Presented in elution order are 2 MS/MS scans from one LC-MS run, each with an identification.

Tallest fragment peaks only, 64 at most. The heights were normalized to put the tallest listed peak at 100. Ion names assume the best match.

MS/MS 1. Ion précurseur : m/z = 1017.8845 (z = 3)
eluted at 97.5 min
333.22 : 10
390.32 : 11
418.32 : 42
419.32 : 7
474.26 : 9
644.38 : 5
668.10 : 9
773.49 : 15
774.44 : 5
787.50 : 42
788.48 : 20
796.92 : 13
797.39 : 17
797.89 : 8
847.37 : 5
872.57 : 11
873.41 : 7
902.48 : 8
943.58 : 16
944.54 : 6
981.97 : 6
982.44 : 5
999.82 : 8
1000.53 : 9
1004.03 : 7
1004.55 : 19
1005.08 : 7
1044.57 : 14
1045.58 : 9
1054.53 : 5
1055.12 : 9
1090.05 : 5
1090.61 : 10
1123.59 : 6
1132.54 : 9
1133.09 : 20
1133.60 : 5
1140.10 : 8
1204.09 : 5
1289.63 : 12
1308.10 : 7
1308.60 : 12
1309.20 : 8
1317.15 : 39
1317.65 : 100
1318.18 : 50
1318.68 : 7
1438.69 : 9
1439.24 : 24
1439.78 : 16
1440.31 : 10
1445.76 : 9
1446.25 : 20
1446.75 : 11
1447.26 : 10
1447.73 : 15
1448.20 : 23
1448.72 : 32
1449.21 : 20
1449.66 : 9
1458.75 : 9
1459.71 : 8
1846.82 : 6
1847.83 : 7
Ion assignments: 1317.65 y21^2+; 418.32 b1; 787.50 y7; 1439.24 b21^2+; 788.48 y7 isotope; 1133.09 b15^2+; 943.58 b6; 773.49 b4; 1044.57 b7; 796.92 y11^2+; 1289.63 b18^2+; 1446.75 y10-NH3; 390.32 a1; 872.57 b5; 1045.58 b7 isotope; 1445.76 y10-H2O; 1458.75 b11; 668.10 y9^2+; 474.26 y4; 1459.71 b11 isotope; 1140.10 y18^2+; 902.48 y8; 1004.03 y15^2+; 419.32 b1 isotope; 873.41 b5 isotope; 1308.10 y21-H2O^2+; 944.54 b6 isotope; 1054.53 y16^2+; 644.38 b3; 774.44 b4 isotope; 1090.05 y17^2+; 1204.09 y19^2+
Leading candidate: [TMTpro]-LPEEVATPTTDEEK[TMTpro]DSLIAIDR isolated at M+1
Chance of being right: 0.99
Mods: a TMTpro tag on the N-terminus and a TMTpro tag on K14
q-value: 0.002

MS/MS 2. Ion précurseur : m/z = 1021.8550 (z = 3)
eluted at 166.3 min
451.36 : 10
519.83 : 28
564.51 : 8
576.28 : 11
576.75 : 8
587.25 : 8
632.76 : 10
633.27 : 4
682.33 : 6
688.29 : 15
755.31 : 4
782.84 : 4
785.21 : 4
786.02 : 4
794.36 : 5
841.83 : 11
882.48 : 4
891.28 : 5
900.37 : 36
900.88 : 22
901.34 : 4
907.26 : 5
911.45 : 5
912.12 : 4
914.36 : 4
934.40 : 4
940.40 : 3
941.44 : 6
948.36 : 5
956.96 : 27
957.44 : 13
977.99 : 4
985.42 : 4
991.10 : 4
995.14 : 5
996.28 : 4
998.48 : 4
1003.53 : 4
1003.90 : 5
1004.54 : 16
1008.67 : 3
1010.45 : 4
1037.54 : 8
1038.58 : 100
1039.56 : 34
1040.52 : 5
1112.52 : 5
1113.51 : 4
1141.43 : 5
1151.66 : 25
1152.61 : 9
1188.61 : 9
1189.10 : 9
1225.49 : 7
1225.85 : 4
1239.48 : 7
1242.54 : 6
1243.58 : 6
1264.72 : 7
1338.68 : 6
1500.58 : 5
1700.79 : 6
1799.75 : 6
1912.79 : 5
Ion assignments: 1038.58 y6; 900.37 b16^2+; 1039.56 y6 isotope; 519.83 y6^2+; 956.96 b17^2+; 1151.66 y7; 1004.54 b18-H2O^2+; 688.29 b6; 576.28 y7^2+; 841.83 b15-H2O^2+; 632.76 y8^2+; 451.36 y1; 1189.10 y18^2+; 1152.61 y7 isotope; 587.25 b5; 564.51 y2; 1264.72 y8; 1225.49 b11-NH3; 1799.75 b16; 1242.54 b11; 941.44 y5; 1700.79 b15; 1243.58 b11 isotope; 911.45 y13^2+; 1500.58 b13; 1141.43 b10; 1912.79 b17; 1010.45 b9-H2O
Leading candidate: NVEDETPQDLTEESLVLLPFDDLK[TMTpro]
Chance of being right: 0.99
Mods: a TMTpro tag on K24
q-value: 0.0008

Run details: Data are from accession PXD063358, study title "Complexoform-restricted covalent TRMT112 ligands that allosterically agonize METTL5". Material from Homo sapiens was analysed. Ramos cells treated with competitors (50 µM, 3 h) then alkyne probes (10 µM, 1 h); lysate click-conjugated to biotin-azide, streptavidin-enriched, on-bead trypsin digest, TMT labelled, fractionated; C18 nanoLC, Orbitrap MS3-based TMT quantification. The proteins had been digested by trypsin. These are CID spectra. Fragment masses are of low resolution, good to about 0.5 m/z.